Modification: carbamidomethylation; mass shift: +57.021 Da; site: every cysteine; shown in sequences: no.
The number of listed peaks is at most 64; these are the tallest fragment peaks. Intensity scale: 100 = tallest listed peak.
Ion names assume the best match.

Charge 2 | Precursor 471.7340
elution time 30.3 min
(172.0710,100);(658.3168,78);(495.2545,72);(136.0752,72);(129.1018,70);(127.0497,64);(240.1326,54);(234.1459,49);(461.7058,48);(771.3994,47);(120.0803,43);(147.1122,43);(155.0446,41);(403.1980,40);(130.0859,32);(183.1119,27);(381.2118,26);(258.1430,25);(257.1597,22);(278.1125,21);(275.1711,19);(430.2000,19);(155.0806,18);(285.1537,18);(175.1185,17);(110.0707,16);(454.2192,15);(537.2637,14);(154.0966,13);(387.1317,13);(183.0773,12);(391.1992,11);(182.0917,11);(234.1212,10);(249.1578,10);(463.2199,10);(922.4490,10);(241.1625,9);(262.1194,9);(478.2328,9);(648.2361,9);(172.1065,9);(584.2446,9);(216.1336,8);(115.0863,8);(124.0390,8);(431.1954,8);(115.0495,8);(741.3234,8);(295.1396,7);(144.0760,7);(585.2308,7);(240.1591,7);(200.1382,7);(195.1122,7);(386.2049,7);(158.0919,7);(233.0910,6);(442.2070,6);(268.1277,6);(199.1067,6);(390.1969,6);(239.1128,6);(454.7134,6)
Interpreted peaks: [(147.1122, "y1"), (234.1459, "y2"), (381.2118, "y3"), (495.2545, "y4"), (658.3168, "y5"), (771.3994, "y6"), (386.2049, "y6^2+"), (172.0710, "b2"), (285.1537, "b3"), (129.1018, "y1-H2O"), (130.0859, "y1-NH3"), (216.1336, "y2-H2O"), (478.2328, "y4-NH3"), (155.0446, "b2-NH3"), (268.1277, "b3-NH3"), (431.1954, "b4-NH3"), (144.0760, "a2"), (257.1597, "a3"), (463.2199, "precursor-NH3^2+"), (234.1212, "internal-NF-CO"), (262.1194, "internal-NF"), (278.1125, "internal-YN"), (391.1992, "internal-NLY"), (120.0803, "imm F"), (136.0752, "imm Y")]
Best hit: GNLYNFSK (0.99)
Modifications: none | Theoretical neutral mass: 941.4607 Da | Mass error: -7.7 ppm | Intensity explained: 58% | Protein: Chromatin-remodeling ATPase INO80 (INO80, Q9ULG1) | Protein positions: 111-118 | Protein's organism: Homo sapiens | Measured neutral mass: 941.453 Da | Order not shown by the fragments: G1-N2

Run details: Sample species: Homo sapiens. The sample: strain: Expi293F; material: purified recombinant PBAF complex bound to acetylated nucleosome; treatment: DSS cross-linking with ADP-BeF3. Protease used: trypsin. Tandem mass spectra were obtained on Q Exactive by means of HCD fragmentation.